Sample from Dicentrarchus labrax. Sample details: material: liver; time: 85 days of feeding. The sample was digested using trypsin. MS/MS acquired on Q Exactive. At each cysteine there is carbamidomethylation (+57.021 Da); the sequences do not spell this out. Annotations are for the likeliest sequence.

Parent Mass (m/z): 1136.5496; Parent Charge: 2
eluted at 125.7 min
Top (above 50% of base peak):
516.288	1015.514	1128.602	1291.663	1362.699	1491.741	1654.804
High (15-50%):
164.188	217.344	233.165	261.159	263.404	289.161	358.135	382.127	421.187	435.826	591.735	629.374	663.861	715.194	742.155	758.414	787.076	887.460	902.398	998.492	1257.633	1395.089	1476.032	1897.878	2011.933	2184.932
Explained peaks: y2 +NR at 289.161, y4 +NI at 516.288, y5 +I at 629.374, y6 +E at 758.414, y7 +E at 887.460, y8 +Q at 1015.514, y9 +L at 1128.602, y10 +Y at 1291.663, y11 +A at 1362.699, y12 +E at 1491.741, y13 +Y at 1654.804, y15 +DQ at 1897.878, y16 +N at 2011.933, b2 +FI at 261.159, y8-NH3 at 998.492, a2 at 233.165, internal NDQ at 358.135
Matches: {"FINDQYEAYLQEEININR": "99%"}
Modifications: none
Chemical formula: C101H150N26O34
Precursor error: +1.7 ppm
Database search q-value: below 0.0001
Neutral mass: 2271.085 Da
Order taken from the database: F1-I2, D4-Q5, N15-I16, N17-R18